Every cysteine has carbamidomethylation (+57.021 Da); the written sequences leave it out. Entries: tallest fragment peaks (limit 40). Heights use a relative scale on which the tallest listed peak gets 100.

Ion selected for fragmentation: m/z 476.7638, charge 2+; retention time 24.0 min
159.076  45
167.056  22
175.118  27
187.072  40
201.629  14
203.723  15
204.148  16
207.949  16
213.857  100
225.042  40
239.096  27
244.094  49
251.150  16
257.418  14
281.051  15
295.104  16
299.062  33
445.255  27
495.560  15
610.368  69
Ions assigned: 159.076 -> a2, 175.118 -> y1, 187.072 -> b2, 244.094 -> b3, 610.368 -> y5
Suggested sequence: DAGVPQPIR
Posterior probability: 99%
PTMs: none
Formula: C41H69N13O13
Calculated mass: 951.5138 Da
Error: -0.8 ppm
Matched intensity: 37%
Precursor neutral mass: 951.513 Da

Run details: Taxon: Mycobacterium tuberculosis. Sample details: material: cells; medium: Middlebrook 7H9 with OADC; extract: whole-cell lysate, in-gel trypsin digest. Peptides were produced with trypsin as the protease. Acquired on Q Exactive.